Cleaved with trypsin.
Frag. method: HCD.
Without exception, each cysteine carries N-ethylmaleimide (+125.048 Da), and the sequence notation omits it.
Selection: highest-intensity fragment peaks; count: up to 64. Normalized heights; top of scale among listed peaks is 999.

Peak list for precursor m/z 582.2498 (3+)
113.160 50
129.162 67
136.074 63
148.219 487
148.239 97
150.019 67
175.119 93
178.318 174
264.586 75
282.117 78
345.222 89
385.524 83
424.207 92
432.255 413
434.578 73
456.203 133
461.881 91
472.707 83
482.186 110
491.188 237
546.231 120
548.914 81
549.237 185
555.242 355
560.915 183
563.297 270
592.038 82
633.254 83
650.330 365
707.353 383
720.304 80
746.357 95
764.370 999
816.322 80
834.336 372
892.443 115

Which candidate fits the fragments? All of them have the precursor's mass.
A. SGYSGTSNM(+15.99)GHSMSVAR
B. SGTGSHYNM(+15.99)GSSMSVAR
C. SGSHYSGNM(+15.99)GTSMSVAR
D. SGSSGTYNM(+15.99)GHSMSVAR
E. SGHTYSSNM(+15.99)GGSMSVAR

Candidate E: SGHTYSSNM(+15.99)GGSMSVAR.

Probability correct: 99%
Interpreted peaks: 136.07 = imm(Y) | 175.12 = y1 | 282.12 = b3 | 345.22 = y3 | 424.21 = y9-CH4SO^2 | 432.26 = y4 | 456.20 = y9^2 | 482.19 = b9-H2O^2 | 491.19 = b9^2 | 546.23 = b5 | 560.92 = precursor-CH4SO^3 | 563.30 = y5 | 633.25 = b6 | 650.33 = y6 | 707.35 = y7 | 720.30 = b7 | 746.36 = y8-H2O | 764.37 = y8 | 816.32 = b8-H2O | 834.34 = b8